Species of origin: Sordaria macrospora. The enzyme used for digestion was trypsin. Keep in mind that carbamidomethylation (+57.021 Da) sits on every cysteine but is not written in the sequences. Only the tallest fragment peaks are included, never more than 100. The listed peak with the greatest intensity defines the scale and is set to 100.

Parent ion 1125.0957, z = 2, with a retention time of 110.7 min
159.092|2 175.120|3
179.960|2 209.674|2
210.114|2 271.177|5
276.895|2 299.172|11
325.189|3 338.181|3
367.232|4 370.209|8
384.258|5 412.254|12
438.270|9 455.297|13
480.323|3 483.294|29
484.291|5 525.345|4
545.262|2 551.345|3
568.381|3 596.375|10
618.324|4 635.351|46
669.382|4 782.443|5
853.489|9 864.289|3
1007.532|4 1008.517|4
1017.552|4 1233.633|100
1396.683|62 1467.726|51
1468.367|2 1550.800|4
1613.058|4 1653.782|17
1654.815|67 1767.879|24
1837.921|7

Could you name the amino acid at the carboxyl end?
It is arginine (R).

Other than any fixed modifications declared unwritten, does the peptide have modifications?
No, none to report.

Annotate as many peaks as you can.
175.12 (y1 +R), 338.18 (y2 +Y), 635.35 (y5 +PLS), 1007.53 (y8 +CLV), 1233.63 (y10 +PE), 1396.68 (y11 +Y), 1467.73 (y12 +A), 1653.78 (y13 +W), 1837.92 (y15 +AL), 299.17 (b4), 412.25 (b5 +L), 483.29 (b6 +A), 596.38 (b7 +L), 782.44 (b8 +W), 853.49 (b9 +A), 618.32 (y5-NH3), 271.18 (a4), 384.26 (a5), 455.30 (a6), 568.38 (a7), 484.29 (int LALW), 159.09 (immonium W)

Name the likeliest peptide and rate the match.
AGGLLALWAYPECLVPLSYR (0.99)

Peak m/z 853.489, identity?
m/z: 853.489 | Ion: b9 | Description: the first 9 residues (AGGLLALWA), charge 1+

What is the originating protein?
FAD dependent oxidoreductase domain-containing protein (SMACR_06593, A0A8S8ZTL9), residues 67 to 86.

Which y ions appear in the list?
y1, y2, y5, y8, y10, y11, y12, y13 and y15.

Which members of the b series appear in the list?
b4, b5, b6, b7, b8 and b9.